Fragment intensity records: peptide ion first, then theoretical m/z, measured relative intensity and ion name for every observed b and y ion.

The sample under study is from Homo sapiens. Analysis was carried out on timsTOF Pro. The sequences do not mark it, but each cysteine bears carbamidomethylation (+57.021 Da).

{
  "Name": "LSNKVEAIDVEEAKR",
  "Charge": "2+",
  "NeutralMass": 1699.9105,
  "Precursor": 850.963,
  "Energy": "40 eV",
  "peakList": {"542.330": [999, "b5"],"503.294": [745, "y4"],"1159.595": [745, "y10"],"671.372": [675, "b6"],"731.405": [648, "y6"],"959.516": [473, "y8"],"374.251": [456, "y3"],"443.261": [438, "b4"],"970.520": [403, "b9"],"1258.664": [350, "y11"],"846.432": [342, "y7"],"1030.553": [280, "y9"],"315.166": [254, "b3"],"1198.631": [228, "b11"],"855.493": [202, "b8"],"742.409": [184, "b7"]}
}

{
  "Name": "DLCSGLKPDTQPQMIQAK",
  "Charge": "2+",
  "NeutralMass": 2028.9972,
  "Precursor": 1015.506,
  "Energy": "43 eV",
  "peakList": {"533.202": [999, "b5"],"346.208": [666, "y3"],"476.181": [490, "b4"],"646.286": [453, "b6"],"815.444": [370, "y7"],"774.381": [287, "b7"],"459.293": [185, "y4"],"943.503": [92, "y8"]}
}

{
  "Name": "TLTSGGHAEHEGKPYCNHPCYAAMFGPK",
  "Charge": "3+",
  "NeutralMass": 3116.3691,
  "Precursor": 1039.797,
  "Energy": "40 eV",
  "peakList": {"1141.517": [999, "y10"],"1197.017": [830, "y20(2+)"],"639.792": [753, "y11(2+)"],"906.886": [675, "y15(2+)"],"1305.618": [649, "b13"],"517.262": [623, "b6"],"725.358": [623, "b8"],"653.313": [597, "b13(2+)"],"1063.966": [597, "y18(2+)"],"448.255": [584, "y4"],"579.296": [480, "y5"],"991.459": [441, "b10"],"654.321": [350, "b7"],"988.937": [285, "b18(2+)"],"1044.464": [285, "y9"],"1232.535": [285, "y21(2+)"],"1177.523": [208, "b12"],"854.400": [143, "b9"]}
}

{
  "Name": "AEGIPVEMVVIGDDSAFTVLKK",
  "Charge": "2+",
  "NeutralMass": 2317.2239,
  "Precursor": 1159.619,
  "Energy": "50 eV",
  "peakList": {"371.193": [999, "b4"],"696.356": [793, "b7"],"827.397": [760, "b8"],"258.108": [706, "b3"],"567.314": [662, "b6"],"388.292": [608, "y3"],"1025.534": [597, "b10"],"275.208": [565, "y2"],"487.360": [565, "y4"],"1180.621": [554, "y11"],"893.545": [500, "y8"],"1195.639": [489, "b12"],"1138.618": [478, "b11"],"1293.705": [445, "y12"],"468.245": [315, "b5"],"1008.572": [261, "y9"],"588.408": [250, "y5"],"926.465": [250, "b9"],"1392.773": [239, "y13"],"1310.666": [119, "b13"]}
}

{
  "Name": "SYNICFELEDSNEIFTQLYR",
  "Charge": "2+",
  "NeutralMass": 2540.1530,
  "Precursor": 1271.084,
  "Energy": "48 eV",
  "peakList": {"1514.712": [999, "y12"],"914.371": [843, "b7"],"1270.643": [843, "y10"],"338.182": [671, "y2"],"940.525": [624, "y7"],"827.441": [593, "y6"],"1069.568": [593, "y8"],"579.325": [484, "y4"],"638.260": [453, "b5"],"785.329": [421, "b6"],"1183.611": [421, "y9"],"478.230": [375, "b4"],"451.266": [359, "y3"],"1627.796": [328, "y13"],"1027.455": [312, "b8"],"1271.525": [203, "b10"],"680.373": [187, "y5"],"1385.670": [172, "y11"],"365.146": [156, "b3"],"1358.557": [156, "b11"]}
}

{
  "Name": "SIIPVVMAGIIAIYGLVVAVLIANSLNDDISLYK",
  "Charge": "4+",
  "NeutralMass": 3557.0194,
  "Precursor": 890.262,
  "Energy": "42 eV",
  "peakList": {"623.376": [999, "y5"],"411.260": [853, "b4"],"1094.664": [816, "b11"],"738.403": [779, "y6"],"314.207": [743, "b3"],"839.457": [560, "y15(2+)"],"310.176": [487, "y2"],"510.329": [451, "b5"],"981.580": [390, "b10"],"510.292": [378, "y4"],"967.473": [317, "y8"],"641.320": [244, "y11(2+)"],"1352.669": [122, "y12"]}
}

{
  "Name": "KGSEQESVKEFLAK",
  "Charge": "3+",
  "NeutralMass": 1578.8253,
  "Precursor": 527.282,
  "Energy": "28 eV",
  "peakList": {"551.772": [999, "b10(2+)"],"330.153": [889, "b6(2+)"],"735.440": [806, "y6"],"478.302": [770, "y4"],"607.345": [678, "y5"],"461.274": [669, "y8(2+)"],"697.862": [605, "y12(2+)"],"1102.537": [586, "b10"],"331.234": [578, "y3"],"218.150": [550, "y2"],"402.198": [541, "b4"],"625.307": [467, "b11(2+)"],"726.372": [458, "y13(2+)"],"530.257": [422, "b5"],"834.508": [376, "y7"],"845.400": [376, "b8"],"1178.642": [358, "y10"],"1050.583": [293, "y9"],"921.540": [275, "y8"],"654.346": [229, "y11(2+)"],"717.367": [220, "b13(2+)"],"659.299": [183, "b6"],"487.251": [101, "b9(2+)"],"746.332": [101, "b7"],"589.824": [92, "y10(2+)"],"973.495": [92, "b9"]}
}

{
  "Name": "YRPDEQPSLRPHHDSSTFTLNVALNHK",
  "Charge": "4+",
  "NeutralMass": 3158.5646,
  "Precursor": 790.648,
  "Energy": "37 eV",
  "peakList": {"582.336": [999, "y5"],"795.447": [945, "y7"],"505.293": [688, "y9(2+)"],"908.531": [628, "y8"],"511.299": [540, "y4"],"331.151": [520, "b5(2+)"],"395.180": [446, "b6(2+)"],"454.769": [432, "y8(2+)"],"681.404": [405, "y6"],"398.227": [385, "y7(2+)"],"807.400": [385, "b13(2+)"],"738.871": [364, "b12(2+)"],"621.815": [351, "b10(2+)"],"532.251": [344, "b4"],"864.914": [331, "b14(2+)"],"1156.647": [331, "y10"],"1126.528": [324, "b19(2+)"],"789.353": [304, "b6"],"1002.470": [304, "b17(2+)"],"398.215": [277, "y3"],"578.827": [277, "y10(2+)"],"661.294": [270, "b5"],"284.172": [250, "y2"],"973.437": [230, "b8"],"1240.091": [216, "b21(2+)"],"842.426": [155, "y15(2+)"],"1076.004": [149, "b18(2+)"],"1009.579": [74, "y9"]}
}